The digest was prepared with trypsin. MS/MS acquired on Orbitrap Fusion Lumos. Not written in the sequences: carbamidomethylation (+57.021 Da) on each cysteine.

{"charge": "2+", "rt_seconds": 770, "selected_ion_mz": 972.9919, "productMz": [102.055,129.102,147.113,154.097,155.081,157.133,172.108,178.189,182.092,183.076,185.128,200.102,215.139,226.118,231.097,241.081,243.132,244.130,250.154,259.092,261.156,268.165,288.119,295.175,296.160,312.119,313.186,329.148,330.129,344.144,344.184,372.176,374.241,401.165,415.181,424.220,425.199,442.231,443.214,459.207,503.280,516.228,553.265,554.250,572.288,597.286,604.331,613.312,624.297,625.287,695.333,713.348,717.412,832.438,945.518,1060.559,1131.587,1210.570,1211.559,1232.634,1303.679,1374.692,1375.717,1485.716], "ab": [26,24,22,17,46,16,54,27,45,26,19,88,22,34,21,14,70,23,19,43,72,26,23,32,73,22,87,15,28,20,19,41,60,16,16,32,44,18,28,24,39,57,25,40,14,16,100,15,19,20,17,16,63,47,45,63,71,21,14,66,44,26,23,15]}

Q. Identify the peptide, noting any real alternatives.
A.
- QALEEAATADLDITEINK - 0.99

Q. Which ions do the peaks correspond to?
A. 147.11 is y1, 261.16 is y2, 374.24 is y3, 503.28 is y4, 604.33 is y5, 717.41 is y6, 832.44 is y7, 945.52 is y8, 1060.56 is y9, 1131.59 is y10, 1232.63 is y11, 1303.68 is y12, 1374.69 is y13, 200.10 is b2, 313.19 is b3, 442.23 is b4, 713.35 is b7, 129.10 is y1-H2O, 244.13 is y2-NH3, 1485.72 is y14-H2O, 182.09 is b2-H2O, 183.08 is b2-NH3, 295.18 is b3-H2O, 296.16 is b3-NH3, 424.22 is b4-H2O, 425.20 is b4-NH3, 553.27 is b5-H2O, 554.25 is b5-NH3, 624.30 is b6-H2O, 625.29 is b6-NH3, 695.33 is b7-H2O, 1210.57 is b12-H2O, 1211.56 is b12-NH3, 172.11 is a2, 157.13 is internal AL-CO, 185.13 is internal AL, 215.14 is internal IT, 231.10 is internal TE, 241.08 is internal EE-H2O, 243.13 is internal LE, 259.09 is internal EE, 288.12 is internal TAD, 312.12 is internal EEA-H2O, 330.13 is internal EEA, 344.14 is internal DLD, 372.18 is internal LEE, 401.17 is internal EEAA, 415.18 is internal ADLD, 443.21 is internal ALEE, 459.21 is internal DITE, 102.06 is immonium E